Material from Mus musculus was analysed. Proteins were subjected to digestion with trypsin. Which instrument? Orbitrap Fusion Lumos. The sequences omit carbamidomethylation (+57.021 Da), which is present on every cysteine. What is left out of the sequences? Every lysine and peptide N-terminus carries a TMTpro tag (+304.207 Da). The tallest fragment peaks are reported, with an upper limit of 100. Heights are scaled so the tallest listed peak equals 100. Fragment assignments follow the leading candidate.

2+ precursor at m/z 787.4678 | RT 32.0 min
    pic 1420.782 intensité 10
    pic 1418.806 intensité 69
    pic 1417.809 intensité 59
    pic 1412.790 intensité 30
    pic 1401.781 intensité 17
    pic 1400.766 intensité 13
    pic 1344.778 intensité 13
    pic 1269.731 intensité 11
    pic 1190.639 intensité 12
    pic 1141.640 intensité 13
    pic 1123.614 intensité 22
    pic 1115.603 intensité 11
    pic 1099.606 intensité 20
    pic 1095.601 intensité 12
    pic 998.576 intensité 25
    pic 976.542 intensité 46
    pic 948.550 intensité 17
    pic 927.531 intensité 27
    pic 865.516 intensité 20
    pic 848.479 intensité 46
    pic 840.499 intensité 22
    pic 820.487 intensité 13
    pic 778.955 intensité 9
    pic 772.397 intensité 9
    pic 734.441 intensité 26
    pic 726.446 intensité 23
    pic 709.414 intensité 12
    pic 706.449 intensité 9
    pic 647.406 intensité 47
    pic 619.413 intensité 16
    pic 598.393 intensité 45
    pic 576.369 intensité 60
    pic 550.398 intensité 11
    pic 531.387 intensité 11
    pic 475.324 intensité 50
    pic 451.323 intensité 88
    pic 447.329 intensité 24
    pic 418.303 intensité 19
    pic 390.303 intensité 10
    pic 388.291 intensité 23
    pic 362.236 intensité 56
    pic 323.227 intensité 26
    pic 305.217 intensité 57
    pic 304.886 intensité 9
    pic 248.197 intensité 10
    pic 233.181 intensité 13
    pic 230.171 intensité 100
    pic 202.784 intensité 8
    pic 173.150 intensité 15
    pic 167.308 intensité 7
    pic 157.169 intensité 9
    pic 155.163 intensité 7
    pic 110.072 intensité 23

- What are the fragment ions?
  {"451.323": "y1 +K", "598.393": "y2 +F", "726.446": "y3 +Q", "840.499": "y4 +N", "927.531": "y5 +S", "998.576": "y6 +A", "1099.606": "y7 +T", "362.236": "b1 +G", "475.324": "b2 +L", "576.369": "b3 +T", "647.406": "b4 +A", "734.441": "b5 +S", "848.479": "b6 +N", "976.542": "b7 +Q", "1123.614": "b8 +F", "709.414": "y3-NH3", "447.329": "a2", "619.413": "a4", "706.449": "a5", "820.487": "a6", "948.550": "a7", "778.955": "p-NH3++", "305.217": "intact tag"}

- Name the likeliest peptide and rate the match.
  GLTASNQFK
Conf.: high, 99%

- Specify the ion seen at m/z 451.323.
  Peak m/z 451.323 -> y1: the last residue (K), charge 1+.

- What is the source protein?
  FERM, ARHGEF and pleckstrin domain-containing protein 1 (Farp1, F8VPU2), residues 795 to 803.